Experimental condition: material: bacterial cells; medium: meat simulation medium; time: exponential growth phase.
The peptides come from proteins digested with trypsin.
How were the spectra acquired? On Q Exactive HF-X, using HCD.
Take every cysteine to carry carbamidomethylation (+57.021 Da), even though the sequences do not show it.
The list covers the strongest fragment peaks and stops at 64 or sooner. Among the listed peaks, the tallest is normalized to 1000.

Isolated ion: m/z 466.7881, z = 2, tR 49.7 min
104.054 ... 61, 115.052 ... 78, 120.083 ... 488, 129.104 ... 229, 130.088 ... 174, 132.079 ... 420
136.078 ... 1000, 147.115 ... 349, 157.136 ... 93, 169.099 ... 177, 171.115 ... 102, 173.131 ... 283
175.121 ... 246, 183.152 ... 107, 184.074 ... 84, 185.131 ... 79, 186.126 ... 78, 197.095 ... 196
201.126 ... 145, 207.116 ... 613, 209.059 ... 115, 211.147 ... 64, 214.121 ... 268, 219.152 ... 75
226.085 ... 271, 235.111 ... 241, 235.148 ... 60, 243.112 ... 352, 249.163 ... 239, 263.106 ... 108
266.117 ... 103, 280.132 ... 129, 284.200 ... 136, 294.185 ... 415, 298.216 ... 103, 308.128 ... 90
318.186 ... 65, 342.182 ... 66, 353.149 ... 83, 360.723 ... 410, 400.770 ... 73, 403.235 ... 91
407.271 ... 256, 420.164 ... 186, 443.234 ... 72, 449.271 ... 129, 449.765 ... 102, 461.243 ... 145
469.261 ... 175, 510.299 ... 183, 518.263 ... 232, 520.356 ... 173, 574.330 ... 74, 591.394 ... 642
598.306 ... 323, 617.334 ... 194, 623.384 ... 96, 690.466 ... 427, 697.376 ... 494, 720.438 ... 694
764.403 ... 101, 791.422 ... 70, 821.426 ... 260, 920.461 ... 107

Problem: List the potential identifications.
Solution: NQVALLFK (firm)

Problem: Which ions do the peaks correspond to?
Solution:
147.12,y1
294.19,y2
407.27,y3
520.36,y4
591.39,y5
690.47,y6
243.11,b2
342.18,b3
129.10,y1-H2O
130.09,y1-NH3
226.09,b2-NH3
284.20,internal VAL
298.22,internal ALL
120.08,Imm-F
Likely co-fragmented peptide: LGFVDLDR/2 at m/z 467.76, with b2 171.12, y1 175.12, b3 318.19, y3 403.24, y4 518.26, y5 617.33, y6 764.40, y7 821.43